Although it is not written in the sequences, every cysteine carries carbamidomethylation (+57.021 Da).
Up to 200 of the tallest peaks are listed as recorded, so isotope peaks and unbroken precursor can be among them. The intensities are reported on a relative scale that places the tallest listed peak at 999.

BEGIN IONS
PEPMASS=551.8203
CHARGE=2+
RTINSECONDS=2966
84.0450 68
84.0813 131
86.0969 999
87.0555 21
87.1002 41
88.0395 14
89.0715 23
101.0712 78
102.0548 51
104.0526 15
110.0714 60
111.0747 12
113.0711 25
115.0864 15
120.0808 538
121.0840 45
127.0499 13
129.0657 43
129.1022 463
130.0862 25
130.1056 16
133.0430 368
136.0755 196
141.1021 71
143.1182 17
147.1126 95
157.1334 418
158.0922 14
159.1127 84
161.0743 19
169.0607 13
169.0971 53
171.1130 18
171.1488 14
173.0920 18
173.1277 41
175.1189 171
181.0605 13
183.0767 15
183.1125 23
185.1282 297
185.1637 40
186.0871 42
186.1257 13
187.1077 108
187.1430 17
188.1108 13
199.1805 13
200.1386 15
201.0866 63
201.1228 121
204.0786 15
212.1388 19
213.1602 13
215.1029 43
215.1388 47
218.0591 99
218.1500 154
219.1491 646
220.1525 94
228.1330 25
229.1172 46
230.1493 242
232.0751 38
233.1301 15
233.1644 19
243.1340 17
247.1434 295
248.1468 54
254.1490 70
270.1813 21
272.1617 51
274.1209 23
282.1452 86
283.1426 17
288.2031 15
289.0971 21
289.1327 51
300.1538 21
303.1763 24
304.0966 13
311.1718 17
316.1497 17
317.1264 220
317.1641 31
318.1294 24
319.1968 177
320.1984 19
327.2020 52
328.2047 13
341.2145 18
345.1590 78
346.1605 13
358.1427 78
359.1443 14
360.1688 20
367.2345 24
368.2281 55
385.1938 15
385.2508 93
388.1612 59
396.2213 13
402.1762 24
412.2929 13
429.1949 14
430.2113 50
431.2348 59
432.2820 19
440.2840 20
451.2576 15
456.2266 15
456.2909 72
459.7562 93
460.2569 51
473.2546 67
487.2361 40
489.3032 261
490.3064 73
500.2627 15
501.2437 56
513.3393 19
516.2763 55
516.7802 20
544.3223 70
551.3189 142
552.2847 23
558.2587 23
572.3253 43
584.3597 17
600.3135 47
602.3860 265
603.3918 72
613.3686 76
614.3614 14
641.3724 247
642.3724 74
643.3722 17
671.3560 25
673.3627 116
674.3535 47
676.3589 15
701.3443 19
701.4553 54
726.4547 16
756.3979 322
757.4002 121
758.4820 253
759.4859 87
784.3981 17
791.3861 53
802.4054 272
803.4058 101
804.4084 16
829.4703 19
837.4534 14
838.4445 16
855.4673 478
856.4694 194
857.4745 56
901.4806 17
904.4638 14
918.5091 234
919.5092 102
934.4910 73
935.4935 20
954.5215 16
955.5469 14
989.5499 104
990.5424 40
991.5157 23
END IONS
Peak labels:
218.1500: y(2)+ +KA
319.1968: y(3)+ +T
432.2820: y(4)+ +I
489.3032: y(5)+ +G
602.3860: y(6)+ +I
701.4553: y(7)+ +V
758.4820: y(8)+ +G
918.5091: y(9)+ +C
459.7562: y(9)++
989.5499: y(10)+ +A
185.1282: b(2)+ +LA
345.1590: b(3)+ +C
402.1762: b(4)+ +G
501.2437: b(5)+ +V
671.3560: b(7)+ +IG
200.1386: y(2)-H2O+
201.1228: y(2)-NH3+
901.4806: y(9)-NH3+
157.1334: a(2)+
317.1641: a(3)+
473.2546: a(5)+
254.1490: internal-GIT-H2O
270.1813: internal-GVI
272.1617: internal-GIT
289.0971: internal-ACG
317.1264: internal-CGV
327.2020: internal-GVIG
430.2113: internal-CGVI
84.0813: immonium K-NH3
86.0969: immonium L/I
133.0430: immonium C(cam)
87.1002: immonium L/I isotope
318.1294: internal-CGV isotope
320.1984: y(3)+ isotope
328.2047: internal-GVIG isotope
346.1605: b(3)+ isotope
460.2569: y(9)++ isotope
490.3064: y(5)+ isotope
603.3918: y(6)+ isotope
759.4859: y(8)+ isotope
919.5092: y(9)+ isotope
What it could be:
#1 LACGVIGITKA | almost certain
PTMs: only the fixed ones; Chemical formula: C48H87N13O14S; Precursor mass error: +4.0 ppm; Matched intensity: 39%; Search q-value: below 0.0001; Source protein: Superoxide dismutase [Cu-Zn] (100116946, A0A7M7GD77); Organism: Nasonia vitripennis; Residues the ladder does not order: K10-A11

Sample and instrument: The sample under study is from Nasonia vitripennis. Digestion protease: trypsin. Note that the instrument was Q Exactive HF.